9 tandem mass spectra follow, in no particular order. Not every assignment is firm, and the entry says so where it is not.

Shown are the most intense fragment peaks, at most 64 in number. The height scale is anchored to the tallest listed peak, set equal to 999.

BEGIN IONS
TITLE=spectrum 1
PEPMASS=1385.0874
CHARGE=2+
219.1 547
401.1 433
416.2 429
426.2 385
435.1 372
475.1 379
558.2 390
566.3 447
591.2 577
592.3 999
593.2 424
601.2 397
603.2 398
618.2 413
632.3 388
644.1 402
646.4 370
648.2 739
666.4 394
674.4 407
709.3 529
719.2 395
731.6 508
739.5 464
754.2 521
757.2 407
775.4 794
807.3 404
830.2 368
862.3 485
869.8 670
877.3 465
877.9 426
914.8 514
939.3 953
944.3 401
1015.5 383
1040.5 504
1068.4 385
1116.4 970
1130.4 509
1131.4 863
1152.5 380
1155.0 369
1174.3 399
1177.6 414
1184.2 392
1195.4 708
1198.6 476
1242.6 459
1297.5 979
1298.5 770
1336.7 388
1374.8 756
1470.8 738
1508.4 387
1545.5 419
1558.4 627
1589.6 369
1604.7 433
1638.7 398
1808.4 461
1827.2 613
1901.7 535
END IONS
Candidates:
* FEM[Oxidation]DDEDGLNLITEYETM[Oxidation]SSIER | 60%
Assignments: 591.2 y5, 1068.4 b9, 1131.4 y9, 1638.7 b14

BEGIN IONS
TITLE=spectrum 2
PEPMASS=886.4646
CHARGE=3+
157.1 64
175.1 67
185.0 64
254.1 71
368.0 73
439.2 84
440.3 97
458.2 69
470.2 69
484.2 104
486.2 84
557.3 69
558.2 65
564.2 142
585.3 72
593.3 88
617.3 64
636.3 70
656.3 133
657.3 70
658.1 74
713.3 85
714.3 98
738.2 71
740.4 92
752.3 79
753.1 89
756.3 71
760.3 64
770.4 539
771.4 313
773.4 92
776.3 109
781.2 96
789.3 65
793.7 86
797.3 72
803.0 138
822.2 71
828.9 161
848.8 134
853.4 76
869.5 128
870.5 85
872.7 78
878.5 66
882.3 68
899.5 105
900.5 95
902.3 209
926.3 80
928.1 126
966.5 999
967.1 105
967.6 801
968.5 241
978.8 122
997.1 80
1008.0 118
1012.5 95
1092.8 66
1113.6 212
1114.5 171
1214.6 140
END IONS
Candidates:
* IAVDSVSVQAAC[Carbamidomethyl]NQTFPVGGPAIISR | 99%
Molecular formula: C115H189N33O37S
Calculated mass: 2656.3643 Da
Order taken from the database: I1-A2, V3-S5, S7-Q9, A10-Q14, P21-S25
Assignments: 175.1 y1, 185.0 b2, 458.2 a5, 486.2 b5, 585.3 b6, 656.3 y6, 657.3 y6 M+1, 713.3 y7, 752.3 y8-H2O, 770.4 y8, 869.5 y9, 870.5 y9 M+1, 882.3 b9-NH3, 899.5 b9, 966.5 y10, 1113.6 y11, 1114.5 y11 M+1, 1214.6 y12

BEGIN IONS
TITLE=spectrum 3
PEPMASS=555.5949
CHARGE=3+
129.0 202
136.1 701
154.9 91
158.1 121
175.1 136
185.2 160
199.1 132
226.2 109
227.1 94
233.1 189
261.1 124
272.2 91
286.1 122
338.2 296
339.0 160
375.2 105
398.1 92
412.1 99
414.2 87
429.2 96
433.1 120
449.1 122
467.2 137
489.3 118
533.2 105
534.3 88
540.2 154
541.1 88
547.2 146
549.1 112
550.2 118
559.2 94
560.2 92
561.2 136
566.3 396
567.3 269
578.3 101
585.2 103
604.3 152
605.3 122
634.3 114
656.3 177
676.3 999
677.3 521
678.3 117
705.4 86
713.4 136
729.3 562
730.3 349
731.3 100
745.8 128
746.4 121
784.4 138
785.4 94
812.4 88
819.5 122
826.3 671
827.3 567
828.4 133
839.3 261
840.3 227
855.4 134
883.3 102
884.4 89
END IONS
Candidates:
* ERFQDYPYVEYR | 99%
Molecular formula: C77H105N19O23
Calculated mass: 1663.7631 Da
Order taken from the database: E1-R2, F3-Q4
Assignments: 136.1 immonium Y, 158.1 y1-NH3, 175.1 y1, 286.1 b2, 338.2 y2, 414.2 y6^2, 467.2 y3, 533.2 a4, 550.2 b8^2, 561.2 b4, 566.3 y4, 676.3 b5, 677.3 b5 M+1, 729.3 y5, 730.3 y5 M+1, 745.8 b11^2, 826.3 y6, 839.3 b6

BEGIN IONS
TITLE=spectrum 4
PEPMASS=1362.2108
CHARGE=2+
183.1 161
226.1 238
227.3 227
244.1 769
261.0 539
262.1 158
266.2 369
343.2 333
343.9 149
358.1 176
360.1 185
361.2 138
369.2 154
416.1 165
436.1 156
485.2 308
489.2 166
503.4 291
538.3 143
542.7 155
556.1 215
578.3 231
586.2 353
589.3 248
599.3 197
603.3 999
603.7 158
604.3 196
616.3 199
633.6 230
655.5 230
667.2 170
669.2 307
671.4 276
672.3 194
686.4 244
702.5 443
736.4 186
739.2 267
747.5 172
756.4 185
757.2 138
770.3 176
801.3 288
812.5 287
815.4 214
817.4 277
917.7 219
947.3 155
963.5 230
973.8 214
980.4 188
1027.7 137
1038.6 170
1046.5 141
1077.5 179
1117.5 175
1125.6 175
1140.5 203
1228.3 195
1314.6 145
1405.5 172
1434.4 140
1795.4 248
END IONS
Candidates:
* LLEFLTM[Oxidation]QTETELDDLLVPYVPK | 90%
Molecular formula: C125H199N25O40S
Calculated mass: 2722.4027 Da
Order taken from the database: L1-F4, T6-L16, P19-Y20, P22-K23
Assignments: 226.1 y2-H2O, 244.1 y2, 343.2 y3, 485.2 b4-H2O, 489.2 y4-NH3, 503.4 b4, 603.3 y5, 616.3 b5, 702.5 y6, 815.4 y7

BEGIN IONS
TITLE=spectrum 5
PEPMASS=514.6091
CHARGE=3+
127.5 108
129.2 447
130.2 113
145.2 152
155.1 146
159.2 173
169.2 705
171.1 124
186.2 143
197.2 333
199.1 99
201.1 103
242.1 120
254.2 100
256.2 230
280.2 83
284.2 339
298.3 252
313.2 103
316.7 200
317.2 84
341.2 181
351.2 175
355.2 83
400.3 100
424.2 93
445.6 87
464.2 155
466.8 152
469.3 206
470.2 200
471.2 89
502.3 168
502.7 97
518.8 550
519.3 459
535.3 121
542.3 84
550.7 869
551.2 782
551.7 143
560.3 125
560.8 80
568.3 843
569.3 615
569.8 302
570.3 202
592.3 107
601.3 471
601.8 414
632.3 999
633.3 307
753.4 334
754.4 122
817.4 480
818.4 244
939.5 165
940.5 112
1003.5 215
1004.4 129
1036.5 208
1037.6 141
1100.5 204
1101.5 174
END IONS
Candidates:
* SGPVTPWGKPALGM[Oxidation]K | 99%
Molecular formula: C70H112N18O19S
Calculated mass: 1540.8072 Da
Order taken from the database: S1-G2, G8-K9, G13-K15
Assignments: 129.2 y1-H2O, 145.2 b2, 159.2 immonium W, 242.1 b3, 316.7 y6^2, 341.2 b4, 351.2 y3, 424.2 b5-H2O, 464.2 y4, 466.8 y13^3, 502.3 y9^2, 535.3 y5, 550.7 y10^2, 601.3 y11^2, 632.3 y6, 633.3 y6 M+1, 817.4 y8, 818.4 y8 M+1, 1003.5 y9, 1004.4 y9 M+1, 1100.5 y10, 1101.5 y10 M+1

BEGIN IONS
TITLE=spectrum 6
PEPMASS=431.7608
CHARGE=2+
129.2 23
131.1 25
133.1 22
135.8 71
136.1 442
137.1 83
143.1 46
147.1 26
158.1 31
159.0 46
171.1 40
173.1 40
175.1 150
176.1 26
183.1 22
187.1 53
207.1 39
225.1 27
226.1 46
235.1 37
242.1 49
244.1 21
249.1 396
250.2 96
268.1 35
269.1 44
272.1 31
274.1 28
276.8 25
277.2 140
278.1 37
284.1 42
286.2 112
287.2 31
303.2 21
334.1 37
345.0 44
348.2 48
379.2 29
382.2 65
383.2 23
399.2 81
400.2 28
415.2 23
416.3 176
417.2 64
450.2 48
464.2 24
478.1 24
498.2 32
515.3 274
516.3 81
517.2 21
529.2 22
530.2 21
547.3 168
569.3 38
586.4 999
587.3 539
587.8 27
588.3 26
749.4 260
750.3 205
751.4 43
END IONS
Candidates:
* LYAVLQR | 99%
Molecular formula: C40H67N11O10
Calculated mass: 861.5072 Da
Order taken from the database: none
Assignments: 136.1 immonium Y, 158.1 y1-NH3, 175.1 y1, 249.1 a2, 277.2 b2, 286.2 y2-NH3, 303.2 y2, 348.2 b3, 399.2 y3-NH3, 400.2 y3-NH3 M+1, 416.3 y3, 417.2 y3 M+1, 515.3 y4, 516.3 y4 M+1, 586.4 y5, 749.4 y6

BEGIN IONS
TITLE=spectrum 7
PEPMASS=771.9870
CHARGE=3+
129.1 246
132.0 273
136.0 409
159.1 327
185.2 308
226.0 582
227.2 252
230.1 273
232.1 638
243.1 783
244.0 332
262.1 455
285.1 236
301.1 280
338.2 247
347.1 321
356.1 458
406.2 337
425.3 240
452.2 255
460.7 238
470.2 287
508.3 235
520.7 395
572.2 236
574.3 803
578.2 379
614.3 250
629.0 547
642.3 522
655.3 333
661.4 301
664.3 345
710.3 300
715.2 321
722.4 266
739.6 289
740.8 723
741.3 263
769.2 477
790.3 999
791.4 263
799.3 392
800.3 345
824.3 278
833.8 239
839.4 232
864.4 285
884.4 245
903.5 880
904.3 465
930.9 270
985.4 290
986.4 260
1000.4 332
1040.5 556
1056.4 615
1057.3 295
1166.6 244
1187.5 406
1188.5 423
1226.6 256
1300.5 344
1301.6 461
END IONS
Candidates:
* YNQTSSQNEDM[Oxidation]DFETFVDK | 90%
Molecular formula: C97H140N24O40S
Calculated mass: 2312.9379 Da
Order taken from the database: Y1-Q3, T4-D10, F13-T15, F16-V17, D18-K19
Assignments: 129.1 y1-H2O, 136.0 immonium Y, 262.1 y2, 406.2 b3, 508.3 y4, 574.3 y9^2, 715.2 b12^2, 1000.4 y8

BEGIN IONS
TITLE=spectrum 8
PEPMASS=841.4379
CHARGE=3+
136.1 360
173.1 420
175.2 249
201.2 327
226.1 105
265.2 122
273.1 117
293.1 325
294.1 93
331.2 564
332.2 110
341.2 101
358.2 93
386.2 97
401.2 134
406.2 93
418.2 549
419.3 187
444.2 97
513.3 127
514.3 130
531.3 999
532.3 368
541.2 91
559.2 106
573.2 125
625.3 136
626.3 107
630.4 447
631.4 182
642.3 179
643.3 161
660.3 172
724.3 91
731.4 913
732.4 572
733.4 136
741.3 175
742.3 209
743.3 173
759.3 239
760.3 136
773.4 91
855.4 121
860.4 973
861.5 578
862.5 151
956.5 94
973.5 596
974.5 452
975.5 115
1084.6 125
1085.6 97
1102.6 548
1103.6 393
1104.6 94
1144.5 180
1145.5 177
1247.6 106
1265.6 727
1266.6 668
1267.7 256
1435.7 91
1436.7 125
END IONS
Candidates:
* TVENSEVLSQGIYELETVISGVR | 99%
Molecular formula: C109H180N28O40
Calculated mass: 2521.2912 Da
Order taken from the database: T1-V2, E3-N4, S5-E6, L8-Q10, G21-V22
Assignments: 136.1 immonium Y, 173.1 a2, 175.2 y1, 201.2 b2, 331.2 y3, 401.2 y4-NH3, 418.2 y4, 419.3 y4 M+1, 444.2 b4, 513.3 y5-H2O or b5-H2O, 514.3 y5-NH3 or b5-NH3, 531.3 y5, 532.3 y5 M+1, 573.2 b11^2, 630.4 y6, 631.4 y6 M+1, 642.3 b6-H2O, 660.3 b6, 731.4 y7, 741.3 b7-H2O, 742.3 b7-NH3, 759.3 b7, 760.3 b7 M+1, 773.4 y14-H2O^2, 855.4 b8-NH3, 860.4 y8, 861.5 y8 M+1, 956.5 y9-NH3, 973.5 y9, 974.5 y9 M+1, 1084.6 y10-H2O, 1102.6 y10, 1103.6 y10 M+1, 1144.5 b11, 1247.6 y11-H2O, 1265.6 y11, 1266.6 y11 M+1, 1435.7 y13

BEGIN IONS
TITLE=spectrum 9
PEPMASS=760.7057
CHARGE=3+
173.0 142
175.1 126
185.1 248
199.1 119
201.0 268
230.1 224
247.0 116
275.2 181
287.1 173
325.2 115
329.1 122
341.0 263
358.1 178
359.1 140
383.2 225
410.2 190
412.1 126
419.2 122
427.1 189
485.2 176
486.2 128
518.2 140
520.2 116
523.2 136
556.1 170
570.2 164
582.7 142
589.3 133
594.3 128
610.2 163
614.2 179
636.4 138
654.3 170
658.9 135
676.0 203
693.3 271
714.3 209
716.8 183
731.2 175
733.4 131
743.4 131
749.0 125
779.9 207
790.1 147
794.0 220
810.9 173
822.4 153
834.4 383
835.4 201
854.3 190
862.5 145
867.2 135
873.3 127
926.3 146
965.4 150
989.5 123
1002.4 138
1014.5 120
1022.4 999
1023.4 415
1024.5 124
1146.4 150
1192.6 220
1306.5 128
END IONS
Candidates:
* DNQSISITDNGIGMTTDEIKK | 90%
Molecular formula: C93H158N26O38S
Calculated mass: 2279.0951 Da
Order taken from the database: D1-N2, S4-D9, G11-I12, T16-I19
Assignments: 230.1 b2, 275.2 y2, 358.1 b3, 654.3 y12^2, 733.4 y6, 834.4 y7, 835.4 y7 M+1, 873.3 b17-H2O^2, 965.4 y8, 1022.4 y9, 1023.4 y9 M+1, 1192.6 y11, 1306.5 y12

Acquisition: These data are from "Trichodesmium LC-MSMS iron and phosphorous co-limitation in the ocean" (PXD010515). The sample was sourced from Trichodesmium erythraeum IMS101. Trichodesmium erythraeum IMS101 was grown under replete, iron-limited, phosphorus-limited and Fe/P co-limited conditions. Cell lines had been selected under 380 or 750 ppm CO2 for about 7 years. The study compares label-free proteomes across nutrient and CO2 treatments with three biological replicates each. Conditions of this sample: strain: IMS101. Peptides were generated by digestion with trypsin. Acquisition instrument: Orbitrap Fusion. Fragment tolerance: 0.5 m/z.